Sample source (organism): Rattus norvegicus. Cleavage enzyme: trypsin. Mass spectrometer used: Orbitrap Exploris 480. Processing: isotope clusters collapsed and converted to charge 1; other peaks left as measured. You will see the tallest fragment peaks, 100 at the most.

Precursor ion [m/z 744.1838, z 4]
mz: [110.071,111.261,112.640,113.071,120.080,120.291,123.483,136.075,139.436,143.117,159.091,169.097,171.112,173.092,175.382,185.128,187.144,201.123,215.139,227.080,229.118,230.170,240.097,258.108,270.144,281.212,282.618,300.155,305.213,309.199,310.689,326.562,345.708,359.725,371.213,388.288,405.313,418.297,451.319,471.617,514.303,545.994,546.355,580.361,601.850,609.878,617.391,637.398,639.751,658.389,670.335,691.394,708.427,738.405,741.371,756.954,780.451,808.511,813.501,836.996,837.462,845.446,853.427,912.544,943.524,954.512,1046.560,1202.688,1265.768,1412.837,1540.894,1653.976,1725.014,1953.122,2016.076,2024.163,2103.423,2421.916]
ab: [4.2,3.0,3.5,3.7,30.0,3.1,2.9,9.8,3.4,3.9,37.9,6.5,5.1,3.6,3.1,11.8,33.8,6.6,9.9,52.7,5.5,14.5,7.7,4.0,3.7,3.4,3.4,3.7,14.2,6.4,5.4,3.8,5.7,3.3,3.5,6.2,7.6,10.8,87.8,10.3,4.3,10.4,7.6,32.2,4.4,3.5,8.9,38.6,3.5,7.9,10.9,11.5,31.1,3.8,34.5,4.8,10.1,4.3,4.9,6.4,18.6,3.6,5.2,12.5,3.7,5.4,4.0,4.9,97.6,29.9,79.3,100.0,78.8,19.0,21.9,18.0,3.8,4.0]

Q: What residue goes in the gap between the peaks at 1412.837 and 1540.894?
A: With a residue mass of 128.059, glutamine (Q) matches the gap of 128.057.

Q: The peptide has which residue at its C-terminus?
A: Lysine [K].

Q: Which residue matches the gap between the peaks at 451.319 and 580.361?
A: For a gap of 129.042, the match is glutamate (E), with residue mass 129.043.

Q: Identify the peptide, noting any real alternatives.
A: [TMTpro]-LQATDK[TMTpro]FQLAVEALEQEK[TMTpro] - high

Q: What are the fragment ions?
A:
120.080,immonium F
143.117,AV-CO internal
171.112,AV internal
173.092,AT internal
185.128,LA internal
201.123,VE-CO internal
229.118,VE internal
240.097,EQ-H2O internal
258.108,EQ internal
300.155,AVE internal
305.213,whole tag
345.708,y3-H2O^2
418.297,b1
451.319,y1
546.355,b2
580.361,y2
617.391,b3
691.394,y3-NH3
837.462,y4
912.544,b11^2
1265.768,b6
1412.837,b7
1540.894,b8
1653.976,b9
1725.014,b10
1953.122,b12
2024.163,b13

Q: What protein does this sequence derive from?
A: Nestin (Nes, P21263), residues 255 to 272.